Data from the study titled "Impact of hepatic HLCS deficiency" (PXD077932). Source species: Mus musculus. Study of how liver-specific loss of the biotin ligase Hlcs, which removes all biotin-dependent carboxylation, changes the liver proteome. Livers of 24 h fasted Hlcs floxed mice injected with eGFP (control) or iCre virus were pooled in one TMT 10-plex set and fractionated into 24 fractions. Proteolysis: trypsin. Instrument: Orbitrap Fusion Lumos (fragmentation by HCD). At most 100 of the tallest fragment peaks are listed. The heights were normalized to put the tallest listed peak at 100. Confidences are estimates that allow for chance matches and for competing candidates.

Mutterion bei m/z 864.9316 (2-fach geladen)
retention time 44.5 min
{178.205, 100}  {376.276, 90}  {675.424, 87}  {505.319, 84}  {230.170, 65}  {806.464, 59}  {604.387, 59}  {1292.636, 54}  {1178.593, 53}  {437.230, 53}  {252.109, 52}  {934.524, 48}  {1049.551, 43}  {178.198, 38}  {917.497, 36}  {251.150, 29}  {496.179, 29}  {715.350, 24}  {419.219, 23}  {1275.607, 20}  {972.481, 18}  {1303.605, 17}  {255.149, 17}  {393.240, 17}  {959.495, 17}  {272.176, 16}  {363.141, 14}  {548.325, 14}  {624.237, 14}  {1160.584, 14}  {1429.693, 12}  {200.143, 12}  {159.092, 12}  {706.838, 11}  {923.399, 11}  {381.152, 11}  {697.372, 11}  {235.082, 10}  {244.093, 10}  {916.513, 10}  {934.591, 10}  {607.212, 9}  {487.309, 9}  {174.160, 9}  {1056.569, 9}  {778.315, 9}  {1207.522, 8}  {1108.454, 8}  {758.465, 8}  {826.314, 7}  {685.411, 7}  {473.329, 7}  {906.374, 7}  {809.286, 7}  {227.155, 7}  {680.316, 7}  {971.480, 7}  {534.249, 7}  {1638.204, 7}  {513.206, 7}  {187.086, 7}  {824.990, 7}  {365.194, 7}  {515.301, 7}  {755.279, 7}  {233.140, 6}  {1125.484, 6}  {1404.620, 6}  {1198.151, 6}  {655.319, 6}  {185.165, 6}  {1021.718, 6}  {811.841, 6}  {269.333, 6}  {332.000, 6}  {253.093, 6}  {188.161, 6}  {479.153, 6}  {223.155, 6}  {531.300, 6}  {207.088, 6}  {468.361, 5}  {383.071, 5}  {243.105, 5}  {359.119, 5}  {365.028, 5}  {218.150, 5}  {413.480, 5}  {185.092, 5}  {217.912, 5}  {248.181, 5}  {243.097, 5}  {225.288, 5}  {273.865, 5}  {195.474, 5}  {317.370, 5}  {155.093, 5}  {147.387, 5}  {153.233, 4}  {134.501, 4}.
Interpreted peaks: y1 +K[TMT6plex] = 376.276, y2 +E = 505.319, y3 +V = 604.387, y4 +A = 675.424, y5 +M = 806.464, y6 +Q = 934.524, y7 +D = 1049.551, y8 +E = 1178.593, y9 +N = 1292.636, y10 +H = 1429.693, y10^2+ = 715.350, b3 +WLH = 437.230, b5 +NE = 680.316, b7 +DQ = 923.399, b9 +MA = 1125.484, y2-18 = 487.309, y6-18 = 916.513, y6-17 = 917.497, y8-18 = 1160.584, y9-17 = 1275.607, y10-17^2+ = 706.838, b3-18 = 419.219, b4-17 = 534.249, b6-17 = 778.315, b7-17 = 906.374, b9-17 = 1108.454, b10-17 = 1207.522, a2 = 272.176, int LH-28 = 223.155, int NE = 244.093, int LH = 251.150, int HN = 252.109, int NED = 359.119, int HNE-18 = 363.141, int LHN = 365.194, int HNE = 381.152, int HNED = 496.179, immonium W = 159.092, intact tag = 230.170
Ranked matches:
1. WLHNEDQMAVEK[TMT6plex] [almost certain]
Error: -1.0 ppm; From protein: Transaldolase (Taldo1, Q93092); Position in protein: 296-307; Species: Mus musculus; Neutral mass: 1727.849 Da; Residues whose order the peaks leave open: W1-L2